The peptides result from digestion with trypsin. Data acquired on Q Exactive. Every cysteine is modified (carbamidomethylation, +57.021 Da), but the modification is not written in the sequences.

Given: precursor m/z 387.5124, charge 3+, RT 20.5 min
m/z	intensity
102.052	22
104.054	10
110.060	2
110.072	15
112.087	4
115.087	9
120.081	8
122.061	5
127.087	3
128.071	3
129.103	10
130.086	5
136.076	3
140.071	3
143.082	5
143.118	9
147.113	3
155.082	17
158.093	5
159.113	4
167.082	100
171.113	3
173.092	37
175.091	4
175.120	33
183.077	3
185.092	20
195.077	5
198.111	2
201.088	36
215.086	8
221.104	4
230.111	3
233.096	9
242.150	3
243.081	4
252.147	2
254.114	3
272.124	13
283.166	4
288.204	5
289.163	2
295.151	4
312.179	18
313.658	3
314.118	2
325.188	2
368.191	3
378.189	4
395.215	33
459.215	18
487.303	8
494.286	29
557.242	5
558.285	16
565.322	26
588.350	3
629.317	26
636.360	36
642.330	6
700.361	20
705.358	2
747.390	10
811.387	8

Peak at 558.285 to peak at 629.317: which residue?
The match is alanine (A): gap 71.032, residue mass 71.037.

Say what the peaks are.
- y1, 175.120
- y2, 312.179
- y3, 459.215
- y3^2, 230.111
- y4, 558.285
- y5, 629.317
- y6, 700.361
- y1-NH3, 158.093
- y2-NH3, 295.151
- y3-CH4SO, 395.215
- y3-CH4SO^2, 198.111
- y4-CH4SO, 494.286
- y5-CH4SO, 565.322
- y6-CH4SO, 636.360
- y7-H2O, 811.387
- b2-H2O, 243.081
- b3-H2O, 314.118
- a2, 233.096
- internal-AAV, 242.150
- internal-AEA-H2O, 254.114
- internal-AEA, 272.124
- Imm-M, 104.054
- Imm-H, 110.072
- Imm-R-NH3, 112.087

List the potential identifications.
* EMAEAAVM[Oxidation]HR (confidence 99%)

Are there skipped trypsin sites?
No.

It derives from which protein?
Alcohol dehydrogenase iron-type/glycerol dehydrogenase GldA domain-containing protein (HMPREF9195_02382, A0AA87TDX6, Treponema medium), residues 357 to 366.